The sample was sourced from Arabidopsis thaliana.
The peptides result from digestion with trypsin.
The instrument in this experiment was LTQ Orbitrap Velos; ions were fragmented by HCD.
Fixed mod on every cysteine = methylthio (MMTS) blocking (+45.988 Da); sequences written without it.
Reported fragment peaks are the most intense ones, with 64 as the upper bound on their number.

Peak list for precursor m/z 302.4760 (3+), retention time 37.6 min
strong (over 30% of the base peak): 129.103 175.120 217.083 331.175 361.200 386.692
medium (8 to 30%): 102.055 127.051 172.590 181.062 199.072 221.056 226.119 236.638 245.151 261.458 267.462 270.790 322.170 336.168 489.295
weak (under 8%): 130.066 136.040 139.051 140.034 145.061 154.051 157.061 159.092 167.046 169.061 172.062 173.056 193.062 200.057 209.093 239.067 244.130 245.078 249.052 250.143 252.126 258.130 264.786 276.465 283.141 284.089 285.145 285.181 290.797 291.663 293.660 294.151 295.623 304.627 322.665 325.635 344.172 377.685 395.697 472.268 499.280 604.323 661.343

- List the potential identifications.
  * DEGDKWR | firm, 99%

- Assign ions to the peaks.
  imm E 102.055
int. GD-CO 145.061
imm W 159.092
y2-NH3++ 172.590
int. GD 173.056
y1 175.120
a2 217.083
y3-NH3++ 236.638
int. DK 244.130
b2 245.078
y3++ 245.151
b3-H2O 284.089
y4-H2O++ 293.660
y4-NH3++ 294.151
y5-H2O++ 322.170
y5-NH3++ 322.665
y5++ 331.175
y2-NH3 344.172
y2 361.200
y6-H2O++ 386.692
y6++ 395.697
y3-NH3 472.268
y3 489.295
y4 604.323
y5 661.343

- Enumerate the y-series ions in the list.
  y1, y2, y3, y4, y5 and y6.